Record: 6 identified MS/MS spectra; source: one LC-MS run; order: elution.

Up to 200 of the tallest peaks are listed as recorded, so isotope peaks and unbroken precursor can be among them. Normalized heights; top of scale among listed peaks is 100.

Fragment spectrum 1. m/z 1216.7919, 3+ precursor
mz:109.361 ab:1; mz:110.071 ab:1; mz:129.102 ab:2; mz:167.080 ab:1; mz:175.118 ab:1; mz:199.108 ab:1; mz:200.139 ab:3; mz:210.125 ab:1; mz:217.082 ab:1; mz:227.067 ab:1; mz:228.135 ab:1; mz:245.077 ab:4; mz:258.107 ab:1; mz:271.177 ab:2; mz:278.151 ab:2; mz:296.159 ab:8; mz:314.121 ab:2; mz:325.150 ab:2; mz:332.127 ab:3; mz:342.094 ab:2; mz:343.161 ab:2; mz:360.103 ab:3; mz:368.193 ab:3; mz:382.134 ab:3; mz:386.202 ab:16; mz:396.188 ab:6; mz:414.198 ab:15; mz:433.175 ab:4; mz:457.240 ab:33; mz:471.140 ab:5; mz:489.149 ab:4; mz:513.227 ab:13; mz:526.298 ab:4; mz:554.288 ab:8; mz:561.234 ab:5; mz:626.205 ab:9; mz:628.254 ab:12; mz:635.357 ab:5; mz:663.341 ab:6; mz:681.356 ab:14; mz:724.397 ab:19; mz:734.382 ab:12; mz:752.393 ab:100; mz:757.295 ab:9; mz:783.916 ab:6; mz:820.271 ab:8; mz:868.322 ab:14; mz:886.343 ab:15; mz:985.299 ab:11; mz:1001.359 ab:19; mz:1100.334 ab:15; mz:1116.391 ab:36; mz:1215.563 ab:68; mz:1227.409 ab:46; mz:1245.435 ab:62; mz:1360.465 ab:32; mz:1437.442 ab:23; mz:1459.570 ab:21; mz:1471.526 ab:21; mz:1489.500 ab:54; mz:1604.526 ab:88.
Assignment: AKADAPPTPSM[Oxidation]TQDDEEDEDEDEDDEEDHDEL (prob. 99%)
Precursor error: +1.1 ppm
Explained intensity: 72%
Peak annotations:
110.071,imm(H)
199.108,int PT
200.139,b2
217.082,int DE-CO
227.067,int DE-H2O
245.077,int DE
258.107,int ADA
271.177,b3
278.151,int PPT-H2O
296.159,int PPT
332.127,int PSM[Oxidation]
342.094,int DDE-H2O
360.103,int DDE
368.193,b4-H2O
382.134,int EDH
386.202,b4
433.175,int TPSM[Oxidation]
457.240,b5
513.227,y4
526.298,a6
554.288,b6
561.234,int PSM[Oxidation]TQ
628.254,y5
724.397,a8
734.382,b8-H2O
752.393,b8
757.295,y6
868.322,y7-H2O
886.343,y7
1001.359,y8
1116.391,y9
1227.409,y10-H2O
1245.435,y10
1360.465,y11
1489.500,y12
1604.526,y13

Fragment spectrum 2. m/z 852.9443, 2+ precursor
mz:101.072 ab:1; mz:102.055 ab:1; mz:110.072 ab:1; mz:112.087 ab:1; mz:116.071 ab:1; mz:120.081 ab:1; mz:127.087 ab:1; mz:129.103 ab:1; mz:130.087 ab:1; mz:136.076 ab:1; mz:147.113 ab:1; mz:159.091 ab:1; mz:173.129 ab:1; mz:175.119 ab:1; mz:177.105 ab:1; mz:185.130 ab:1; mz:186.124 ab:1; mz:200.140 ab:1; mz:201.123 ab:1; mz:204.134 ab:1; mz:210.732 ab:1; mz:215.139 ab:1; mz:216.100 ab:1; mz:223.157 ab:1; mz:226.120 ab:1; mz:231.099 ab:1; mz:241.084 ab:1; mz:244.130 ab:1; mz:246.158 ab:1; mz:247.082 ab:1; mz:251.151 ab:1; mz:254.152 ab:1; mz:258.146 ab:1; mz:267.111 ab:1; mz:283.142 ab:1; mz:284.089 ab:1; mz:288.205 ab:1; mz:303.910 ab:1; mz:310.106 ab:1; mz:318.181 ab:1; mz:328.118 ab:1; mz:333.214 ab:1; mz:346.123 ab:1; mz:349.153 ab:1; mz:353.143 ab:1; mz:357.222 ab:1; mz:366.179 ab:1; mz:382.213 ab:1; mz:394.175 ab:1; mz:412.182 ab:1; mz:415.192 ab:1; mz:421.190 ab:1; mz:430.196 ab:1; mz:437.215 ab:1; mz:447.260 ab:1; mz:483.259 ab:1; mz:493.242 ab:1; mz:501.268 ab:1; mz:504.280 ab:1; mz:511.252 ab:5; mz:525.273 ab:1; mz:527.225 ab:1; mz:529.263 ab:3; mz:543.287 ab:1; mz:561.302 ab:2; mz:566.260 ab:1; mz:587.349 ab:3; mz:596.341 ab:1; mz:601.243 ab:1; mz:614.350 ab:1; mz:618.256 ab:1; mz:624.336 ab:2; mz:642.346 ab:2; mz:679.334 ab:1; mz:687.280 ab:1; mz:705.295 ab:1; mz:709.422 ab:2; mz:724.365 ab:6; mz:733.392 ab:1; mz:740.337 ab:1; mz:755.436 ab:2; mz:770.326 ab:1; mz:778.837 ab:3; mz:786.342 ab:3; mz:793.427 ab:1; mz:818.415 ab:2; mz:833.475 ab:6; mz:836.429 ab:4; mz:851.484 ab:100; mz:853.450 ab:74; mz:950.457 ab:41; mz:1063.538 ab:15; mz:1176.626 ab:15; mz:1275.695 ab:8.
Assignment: EGDKVLLPEYGGNSVK (prob. 90%)
Precursor error: +0.6 ppm
Explained intensity: 33%
Peak annotations:
102.055,a1
129.103,y1-H2O
130.087,y1-NH3
136.076,imm(Y)
147.113,y1
244.130,int DK
284.089,b3-H2O
333.214,y3
412.182,b4-H2O
430.196,b4
447.260,y4
501.268,a5
504.280,y5
511.252,b5-H2O
529.263,b5
543.287,y6-H2O
561.302,y6
614.350,a6
618.256,int PEYGGN
624.336,b6-H2O
642.346,b6
724.365,y7
755.436,b7
950.457,y9
1063.538,y10
1176.626,y11
1275.695,y12

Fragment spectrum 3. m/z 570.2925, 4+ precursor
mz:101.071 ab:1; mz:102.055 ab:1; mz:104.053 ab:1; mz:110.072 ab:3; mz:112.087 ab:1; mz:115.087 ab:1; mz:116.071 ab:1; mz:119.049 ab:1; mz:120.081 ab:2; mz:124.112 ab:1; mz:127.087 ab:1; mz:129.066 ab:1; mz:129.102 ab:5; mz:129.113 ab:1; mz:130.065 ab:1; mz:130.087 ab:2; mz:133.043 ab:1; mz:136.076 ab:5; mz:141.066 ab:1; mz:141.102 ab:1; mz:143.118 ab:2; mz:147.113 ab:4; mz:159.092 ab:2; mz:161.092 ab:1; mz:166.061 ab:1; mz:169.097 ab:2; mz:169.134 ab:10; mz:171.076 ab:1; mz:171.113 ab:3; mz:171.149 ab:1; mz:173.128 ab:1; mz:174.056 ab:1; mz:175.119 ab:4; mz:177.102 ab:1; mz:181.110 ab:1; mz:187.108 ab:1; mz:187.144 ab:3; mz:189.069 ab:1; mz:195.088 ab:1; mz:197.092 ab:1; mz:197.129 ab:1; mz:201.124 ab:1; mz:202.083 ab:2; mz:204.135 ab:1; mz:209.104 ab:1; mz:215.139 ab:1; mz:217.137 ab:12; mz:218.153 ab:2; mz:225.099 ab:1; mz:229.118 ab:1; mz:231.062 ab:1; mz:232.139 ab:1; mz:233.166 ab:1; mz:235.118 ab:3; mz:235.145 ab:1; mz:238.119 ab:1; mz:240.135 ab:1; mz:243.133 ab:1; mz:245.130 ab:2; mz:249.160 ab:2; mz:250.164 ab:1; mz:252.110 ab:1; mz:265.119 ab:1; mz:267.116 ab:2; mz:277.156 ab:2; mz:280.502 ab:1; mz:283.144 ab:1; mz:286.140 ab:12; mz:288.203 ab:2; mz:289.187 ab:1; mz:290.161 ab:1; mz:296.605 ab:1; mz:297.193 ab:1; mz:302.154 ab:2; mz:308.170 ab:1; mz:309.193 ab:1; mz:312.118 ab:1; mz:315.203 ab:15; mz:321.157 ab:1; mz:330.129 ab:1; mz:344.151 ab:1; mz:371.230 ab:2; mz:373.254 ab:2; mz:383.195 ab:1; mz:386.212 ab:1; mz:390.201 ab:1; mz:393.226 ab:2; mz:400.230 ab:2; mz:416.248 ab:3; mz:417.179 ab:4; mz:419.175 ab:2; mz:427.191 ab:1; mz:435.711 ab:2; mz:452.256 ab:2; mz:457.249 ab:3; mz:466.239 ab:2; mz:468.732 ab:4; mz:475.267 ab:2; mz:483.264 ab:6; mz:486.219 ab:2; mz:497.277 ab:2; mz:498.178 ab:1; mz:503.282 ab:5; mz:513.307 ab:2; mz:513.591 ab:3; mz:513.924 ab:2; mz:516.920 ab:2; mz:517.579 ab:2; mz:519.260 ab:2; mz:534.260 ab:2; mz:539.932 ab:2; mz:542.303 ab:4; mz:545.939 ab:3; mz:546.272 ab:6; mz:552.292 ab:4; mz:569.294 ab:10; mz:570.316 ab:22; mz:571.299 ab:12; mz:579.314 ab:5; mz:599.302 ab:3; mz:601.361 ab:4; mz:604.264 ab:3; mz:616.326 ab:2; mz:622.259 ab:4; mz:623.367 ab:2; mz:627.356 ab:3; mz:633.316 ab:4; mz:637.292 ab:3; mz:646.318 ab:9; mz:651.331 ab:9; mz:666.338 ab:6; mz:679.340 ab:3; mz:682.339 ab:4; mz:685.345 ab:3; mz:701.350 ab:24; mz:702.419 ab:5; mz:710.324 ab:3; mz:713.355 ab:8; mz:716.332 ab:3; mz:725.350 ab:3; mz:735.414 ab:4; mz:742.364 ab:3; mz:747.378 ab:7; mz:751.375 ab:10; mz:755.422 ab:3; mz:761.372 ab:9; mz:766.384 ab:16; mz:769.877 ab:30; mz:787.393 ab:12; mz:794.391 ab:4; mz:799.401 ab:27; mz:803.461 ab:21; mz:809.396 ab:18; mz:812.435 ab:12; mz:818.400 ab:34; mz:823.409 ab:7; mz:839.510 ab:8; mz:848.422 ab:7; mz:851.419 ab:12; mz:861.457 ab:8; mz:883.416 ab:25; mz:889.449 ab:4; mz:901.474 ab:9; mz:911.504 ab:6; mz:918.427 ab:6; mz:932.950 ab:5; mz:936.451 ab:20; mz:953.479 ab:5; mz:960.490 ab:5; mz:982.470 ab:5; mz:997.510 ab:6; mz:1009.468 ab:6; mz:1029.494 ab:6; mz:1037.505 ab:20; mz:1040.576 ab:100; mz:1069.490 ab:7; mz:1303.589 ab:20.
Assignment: IMGLDLPHGGHLTHGYYTPAK (prob. 99%)
Precursor error: +1.9 ppm
Explained intensity: 33%
Peak annotations:
104.053,imm(M)
110.072,imm(H)
129.102,y1-H2O
130.087,y1-NH3
136.076,imm(Y)
147.113,y1
201.124,y2-NH3
217.137,a2
218.153,y2
245.130,b2
252.110,int HGG
286.140,int GLD
290.161,y5²⁺
297.193,y3-H2O
302.154,b3
308.170,int GHL
315.203,y3
416.248,y4
417.179,int MGLD
468.732,y8²⁺
486.219,int PHGGH
513.591,y14³⁺
513.924,y14³⁺ M+1
519.260,y9²⁺
545.939,y15³⁺
579.314,y5
599.302,int PHGGHL
701.350,y13²⁺
725.350,y6-NH3
761.372,y14-NH3²⁺
769.877,y14²⁺
799.401,y7
809.396,y15-H2O²⁺
818.400,y15²⁺
936.451,y8
982.470,b18²⁺
1037.505,y9

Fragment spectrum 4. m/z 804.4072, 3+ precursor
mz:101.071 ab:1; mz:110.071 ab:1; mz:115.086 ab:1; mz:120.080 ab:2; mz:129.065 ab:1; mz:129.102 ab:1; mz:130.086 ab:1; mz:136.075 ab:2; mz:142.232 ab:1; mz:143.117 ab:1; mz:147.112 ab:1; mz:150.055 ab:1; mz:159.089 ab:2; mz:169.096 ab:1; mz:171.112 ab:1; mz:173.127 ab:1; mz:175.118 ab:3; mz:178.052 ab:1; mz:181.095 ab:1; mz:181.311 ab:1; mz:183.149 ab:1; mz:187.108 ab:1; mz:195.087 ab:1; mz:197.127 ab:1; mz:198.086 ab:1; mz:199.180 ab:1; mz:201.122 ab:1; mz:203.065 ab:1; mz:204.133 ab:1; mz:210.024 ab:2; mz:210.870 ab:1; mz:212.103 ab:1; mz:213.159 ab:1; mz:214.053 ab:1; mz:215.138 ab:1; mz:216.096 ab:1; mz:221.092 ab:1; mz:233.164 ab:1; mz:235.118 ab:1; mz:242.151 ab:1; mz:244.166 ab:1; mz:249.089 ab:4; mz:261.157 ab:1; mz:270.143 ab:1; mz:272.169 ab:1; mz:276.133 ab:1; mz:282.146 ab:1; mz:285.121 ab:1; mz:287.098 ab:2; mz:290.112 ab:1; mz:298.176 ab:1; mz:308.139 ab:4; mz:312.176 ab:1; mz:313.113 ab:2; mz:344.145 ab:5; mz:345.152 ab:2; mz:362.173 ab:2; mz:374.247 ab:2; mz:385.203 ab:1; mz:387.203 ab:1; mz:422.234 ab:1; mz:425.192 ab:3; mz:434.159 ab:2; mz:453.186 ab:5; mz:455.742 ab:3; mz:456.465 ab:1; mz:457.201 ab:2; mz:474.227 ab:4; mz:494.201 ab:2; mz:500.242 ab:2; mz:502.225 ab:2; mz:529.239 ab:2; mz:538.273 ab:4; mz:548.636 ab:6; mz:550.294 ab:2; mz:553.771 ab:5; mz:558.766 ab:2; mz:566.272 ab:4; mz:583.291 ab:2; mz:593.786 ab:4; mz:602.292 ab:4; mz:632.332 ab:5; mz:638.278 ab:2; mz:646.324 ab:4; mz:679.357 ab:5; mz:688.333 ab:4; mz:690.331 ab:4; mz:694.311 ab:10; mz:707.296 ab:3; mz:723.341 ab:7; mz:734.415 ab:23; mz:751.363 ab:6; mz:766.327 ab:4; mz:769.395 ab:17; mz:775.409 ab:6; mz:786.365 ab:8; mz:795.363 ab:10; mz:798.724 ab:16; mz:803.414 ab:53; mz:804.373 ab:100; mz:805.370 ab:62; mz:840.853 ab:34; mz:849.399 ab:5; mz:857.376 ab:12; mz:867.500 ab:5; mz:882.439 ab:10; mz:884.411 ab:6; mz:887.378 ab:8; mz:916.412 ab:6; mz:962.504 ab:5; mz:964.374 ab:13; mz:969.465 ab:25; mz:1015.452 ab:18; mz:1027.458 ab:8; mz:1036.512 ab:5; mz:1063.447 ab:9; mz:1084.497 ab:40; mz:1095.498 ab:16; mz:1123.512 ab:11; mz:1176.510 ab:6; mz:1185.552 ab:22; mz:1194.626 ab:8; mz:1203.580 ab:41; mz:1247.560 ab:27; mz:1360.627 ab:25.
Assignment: QFGHIILTTSQGIMDHEEARK (prob. 99%)
Precursor error: -2.7 ppm
Explained intensity: 15%
Peak annotations:
101.071,a1
110.071,imm(H)
120.080,imm(F)
129.102,y1-H2O
130.086,y1-NH3
147.112,y1
276.133,b2
374.247,y3
385.203,y6²⁺
453.186,b4-NH3
566.272,b5-NH3
583.291,b5
632.332,y5
679.357,b6-NH3
751.363,y13²⁺
769.395,y6
798.724,precursor-NH3³⁺
849.399,y15-H2O²⁺
884.411,y7
962.504,y17-H2O²⁺
1015.452,y8
1185.552,y10

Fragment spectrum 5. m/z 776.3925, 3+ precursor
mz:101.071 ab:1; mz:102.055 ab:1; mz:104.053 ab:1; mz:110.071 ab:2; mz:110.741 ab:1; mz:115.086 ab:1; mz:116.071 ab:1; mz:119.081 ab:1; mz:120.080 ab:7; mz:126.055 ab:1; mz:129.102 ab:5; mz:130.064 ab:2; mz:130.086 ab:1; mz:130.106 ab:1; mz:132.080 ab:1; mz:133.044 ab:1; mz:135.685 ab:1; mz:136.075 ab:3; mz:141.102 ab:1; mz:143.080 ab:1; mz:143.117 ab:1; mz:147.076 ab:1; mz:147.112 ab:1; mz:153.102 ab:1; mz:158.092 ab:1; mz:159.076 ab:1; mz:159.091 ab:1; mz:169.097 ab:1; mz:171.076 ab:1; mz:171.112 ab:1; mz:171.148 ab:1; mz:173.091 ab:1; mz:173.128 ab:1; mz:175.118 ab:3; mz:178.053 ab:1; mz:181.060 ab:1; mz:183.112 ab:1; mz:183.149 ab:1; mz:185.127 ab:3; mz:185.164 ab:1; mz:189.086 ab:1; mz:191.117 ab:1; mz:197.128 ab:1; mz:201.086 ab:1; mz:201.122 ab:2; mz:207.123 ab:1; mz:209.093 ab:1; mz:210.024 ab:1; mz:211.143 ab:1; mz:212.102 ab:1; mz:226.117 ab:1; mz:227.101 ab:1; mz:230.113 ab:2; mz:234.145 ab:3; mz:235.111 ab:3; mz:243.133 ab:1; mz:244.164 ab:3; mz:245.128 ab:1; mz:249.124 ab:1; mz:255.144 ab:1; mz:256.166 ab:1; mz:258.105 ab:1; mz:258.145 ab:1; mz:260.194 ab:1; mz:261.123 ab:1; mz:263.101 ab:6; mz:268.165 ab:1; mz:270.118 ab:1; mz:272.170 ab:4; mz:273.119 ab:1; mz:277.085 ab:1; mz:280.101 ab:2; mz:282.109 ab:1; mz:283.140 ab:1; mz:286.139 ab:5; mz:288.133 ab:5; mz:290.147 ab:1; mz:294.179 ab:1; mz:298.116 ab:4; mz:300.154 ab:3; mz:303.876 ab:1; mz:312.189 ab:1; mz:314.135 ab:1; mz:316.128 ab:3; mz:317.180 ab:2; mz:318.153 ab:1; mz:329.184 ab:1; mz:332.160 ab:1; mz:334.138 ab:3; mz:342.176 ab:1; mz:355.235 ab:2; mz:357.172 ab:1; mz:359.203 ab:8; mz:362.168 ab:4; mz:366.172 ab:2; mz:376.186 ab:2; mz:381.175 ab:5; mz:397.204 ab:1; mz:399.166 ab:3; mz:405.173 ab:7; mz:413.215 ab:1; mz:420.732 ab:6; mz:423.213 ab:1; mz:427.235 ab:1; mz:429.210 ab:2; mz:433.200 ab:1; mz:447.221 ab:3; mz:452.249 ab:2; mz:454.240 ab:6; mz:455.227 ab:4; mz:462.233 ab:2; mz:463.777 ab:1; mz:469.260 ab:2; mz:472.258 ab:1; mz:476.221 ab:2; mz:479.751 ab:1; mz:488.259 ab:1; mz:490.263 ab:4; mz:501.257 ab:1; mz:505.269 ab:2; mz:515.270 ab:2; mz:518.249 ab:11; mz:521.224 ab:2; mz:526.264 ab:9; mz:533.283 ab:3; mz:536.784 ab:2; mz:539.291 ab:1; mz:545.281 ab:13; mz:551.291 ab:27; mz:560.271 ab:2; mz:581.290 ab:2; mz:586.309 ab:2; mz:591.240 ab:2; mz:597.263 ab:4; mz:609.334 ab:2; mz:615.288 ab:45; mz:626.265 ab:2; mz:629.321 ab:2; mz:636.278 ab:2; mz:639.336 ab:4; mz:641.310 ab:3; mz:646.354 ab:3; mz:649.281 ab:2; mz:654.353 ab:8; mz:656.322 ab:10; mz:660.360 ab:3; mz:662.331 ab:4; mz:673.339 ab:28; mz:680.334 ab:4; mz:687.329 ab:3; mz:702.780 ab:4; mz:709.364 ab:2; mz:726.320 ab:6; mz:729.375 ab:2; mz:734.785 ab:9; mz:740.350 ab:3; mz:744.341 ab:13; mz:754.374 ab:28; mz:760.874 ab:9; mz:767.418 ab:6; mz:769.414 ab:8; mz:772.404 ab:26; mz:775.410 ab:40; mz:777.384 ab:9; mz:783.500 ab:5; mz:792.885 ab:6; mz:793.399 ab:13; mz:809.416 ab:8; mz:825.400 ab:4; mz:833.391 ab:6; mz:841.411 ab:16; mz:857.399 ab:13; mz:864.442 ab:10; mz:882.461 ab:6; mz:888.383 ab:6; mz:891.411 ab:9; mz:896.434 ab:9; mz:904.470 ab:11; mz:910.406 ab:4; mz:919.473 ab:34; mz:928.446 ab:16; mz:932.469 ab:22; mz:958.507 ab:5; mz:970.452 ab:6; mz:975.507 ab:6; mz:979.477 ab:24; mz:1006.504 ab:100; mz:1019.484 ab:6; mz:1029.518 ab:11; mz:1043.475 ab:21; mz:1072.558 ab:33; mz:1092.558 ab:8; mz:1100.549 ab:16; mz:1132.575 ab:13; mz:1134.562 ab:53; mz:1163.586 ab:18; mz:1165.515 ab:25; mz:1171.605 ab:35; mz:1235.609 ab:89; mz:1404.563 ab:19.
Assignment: AAFDLKPPPYALDALEPHM[Oxidation]SK (prob. 99%)
Precursor error: -4.8 ppm
Explained intensity: 22%
Peak annotations:
102.055,imm(E)
104.053,imm(M)
110.071,imm(H)
115.086,a2
120.080,imm(F)
129.102,y1-H2O
130.086,y1-NH3
130.106,y1-H2O M+1
136.075,imm(Y)
143.080,b2
147.112,y1
234.145,y2
290.147,b3
317.180,y3-CH4SO
381.175,y3
405.173,b4
420.732,b8²⁺
429.210,y7²⁺
454.240,y4-CH4SO
469.260,b9²⁺
551.291,y5-CH4SO
586.309,b11²⁺
615.288,y5
629.321,b6-NH3
646.354,b6
680.334,y6-CH4SO
687.329,y12-NH3²⁺
726.320,y6-H2O
792.885,y14²⁺
809.416,y15-CH4SO²⁺
841.411,y15²⁺
928.446,y8
979.477,y9-CH4SO
1043.475,y9
1092.558,y10-CH4SO
1171.605,b11

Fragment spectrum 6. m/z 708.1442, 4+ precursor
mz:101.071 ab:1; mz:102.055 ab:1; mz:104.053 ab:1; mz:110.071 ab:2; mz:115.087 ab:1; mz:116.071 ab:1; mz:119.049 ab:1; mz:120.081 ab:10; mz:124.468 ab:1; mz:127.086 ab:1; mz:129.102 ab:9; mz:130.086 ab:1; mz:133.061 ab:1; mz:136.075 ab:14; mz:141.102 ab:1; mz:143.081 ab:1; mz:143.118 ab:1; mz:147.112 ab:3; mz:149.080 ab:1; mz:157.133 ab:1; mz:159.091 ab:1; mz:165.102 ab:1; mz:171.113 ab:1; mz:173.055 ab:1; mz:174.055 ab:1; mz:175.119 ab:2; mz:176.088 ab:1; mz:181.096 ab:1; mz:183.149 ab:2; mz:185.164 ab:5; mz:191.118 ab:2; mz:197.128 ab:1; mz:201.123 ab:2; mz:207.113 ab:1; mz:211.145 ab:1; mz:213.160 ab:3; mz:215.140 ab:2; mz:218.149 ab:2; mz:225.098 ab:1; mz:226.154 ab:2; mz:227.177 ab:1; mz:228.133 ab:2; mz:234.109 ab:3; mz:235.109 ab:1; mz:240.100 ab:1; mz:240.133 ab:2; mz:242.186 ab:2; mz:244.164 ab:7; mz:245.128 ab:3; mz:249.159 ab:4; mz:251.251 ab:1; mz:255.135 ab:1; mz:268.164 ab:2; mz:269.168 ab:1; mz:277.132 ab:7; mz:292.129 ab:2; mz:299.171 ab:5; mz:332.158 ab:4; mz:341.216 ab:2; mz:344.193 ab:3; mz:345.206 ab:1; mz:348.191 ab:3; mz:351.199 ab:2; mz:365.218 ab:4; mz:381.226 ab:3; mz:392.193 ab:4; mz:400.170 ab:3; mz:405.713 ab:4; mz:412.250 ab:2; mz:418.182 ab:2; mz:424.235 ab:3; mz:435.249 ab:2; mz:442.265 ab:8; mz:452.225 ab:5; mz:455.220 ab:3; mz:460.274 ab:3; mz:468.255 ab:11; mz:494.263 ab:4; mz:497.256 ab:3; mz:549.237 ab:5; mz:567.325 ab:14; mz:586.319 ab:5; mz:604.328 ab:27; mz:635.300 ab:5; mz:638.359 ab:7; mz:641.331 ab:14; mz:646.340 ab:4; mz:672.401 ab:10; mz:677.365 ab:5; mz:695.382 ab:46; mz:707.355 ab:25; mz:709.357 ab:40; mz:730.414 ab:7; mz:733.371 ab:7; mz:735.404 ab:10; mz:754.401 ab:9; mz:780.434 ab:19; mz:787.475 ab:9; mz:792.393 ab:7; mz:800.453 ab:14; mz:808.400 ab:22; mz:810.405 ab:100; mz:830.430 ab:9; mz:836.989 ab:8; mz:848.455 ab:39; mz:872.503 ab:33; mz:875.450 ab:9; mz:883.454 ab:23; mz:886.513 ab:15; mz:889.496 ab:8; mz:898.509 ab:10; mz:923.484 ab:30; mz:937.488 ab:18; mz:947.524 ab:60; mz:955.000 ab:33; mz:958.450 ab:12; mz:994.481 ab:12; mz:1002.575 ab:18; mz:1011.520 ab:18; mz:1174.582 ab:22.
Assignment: YLKPAVAGFLLEKELAYLDGAVSHPK (prob. 99%)
Precursor error: +0.0 ppm
Explained intensity: 46%
Peak annotations:
102.055,imm(E)
110.071,imm(H)
120.081,imm(F)
129.102,y1-H2O
130.086,y1-NH3
136.075,imm(Y)
143.118,int AV-CO
147.112,y1
171.113,int AV
173.055,int DG
191.118,y3²⁺
225.098,int SH
226.154,y2-H2O
228.133,int VAG
242.186,int LK
244.164,y2
249.159,a2
268.164,int PAV
299.171,int AVAG
348.191,y7²⁺
381.226,y3
405.713,y8²⁺
424.235,y12³⁺
442.265,int KELA
468.255,y4
567.325,y5
638.359,y6
672.401,b6
677.365,y18³⁺
695.382,y7
780.434,b14²⁺
792.393,y8-H2O
800.453,b8
810.405,y8
836.989,b15²⁺
872.503,b16²⁺
889.496,y25³⁺
923.484,y9
947.524,b9

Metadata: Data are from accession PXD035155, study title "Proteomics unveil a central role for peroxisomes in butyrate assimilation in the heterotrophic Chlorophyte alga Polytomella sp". Derived from Polytomella sp. SAG 198.80. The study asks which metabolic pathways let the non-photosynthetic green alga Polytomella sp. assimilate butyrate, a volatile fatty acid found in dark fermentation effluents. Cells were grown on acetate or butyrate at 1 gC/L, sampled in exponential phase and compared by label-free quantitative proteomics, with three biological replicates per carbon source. Total cell proteins stacked in 12% SDS-PAGE, in-gel trypsin digestion; nanoLC-MS/MS on Ultimate 3000 RSLCnano with C18 column (80 min gradient) and Q Exactive HF; label-free MS1 quantification. Experimental condition: strain: SAG 198.80; material: cells; medium: HAP medium with acetate (1 gC/L); time: exponential growth phase. The protease used was trypsin. Spectrometer: Q Exactive HF.